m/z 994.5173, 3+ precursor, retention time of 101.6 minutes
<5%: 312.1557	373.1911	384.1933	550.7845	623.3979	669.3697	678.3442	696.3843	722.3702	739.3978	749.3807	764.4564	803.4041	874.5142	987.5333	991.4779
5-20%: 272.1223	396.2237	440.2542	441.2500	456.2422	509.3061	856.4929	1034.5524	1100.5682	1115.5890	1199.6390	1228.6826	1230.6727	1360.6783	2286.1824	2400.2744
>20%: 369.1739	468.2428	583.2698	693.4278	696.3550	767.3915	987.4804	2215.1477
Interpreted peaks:
272.12  int. GVD
312.16  b3
369.17  b4
373.19  int. C[Carbamidomethyl]VL
396.22  int. PAVQ
468.24  b5
509.31  int. PAVQI
550.78  y11(2+)
583.27  b6
678.34  b7-18
696.36  b7
739.40  a8
749.38  b8-18
767.39  b8
803.40  y8
987.48  y10
1034.55  b11
1100.57  y11
1199.64  y12
2215.15  y21
2286.18  y22
Possible peptides:
1. [Gln->pyro-Glu]-QSIGVDLAPAVQILAYC[Carbamidomethyl]VLPSENVAAGSR (0.90)
PTMs: cyclisation to pyroglutamate on the N-terminus and carbamidomethylation on C17 | Elemental formula: C131H213N35O42S | Calculated monoisotopic mass: 2980.5328 Da | Precursor mass error: -0.9 ppm | Share of listed intensity explained: 78% | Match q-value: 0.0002 | Stretches of unproven order: Q1-I3, P9-V11, Q12-C17, P20-S21, E22-R29

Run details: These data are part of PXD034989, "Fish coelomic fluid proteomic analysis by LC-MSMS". Protein cleavage by trypsin. Spectrometer: timsTOF Pro.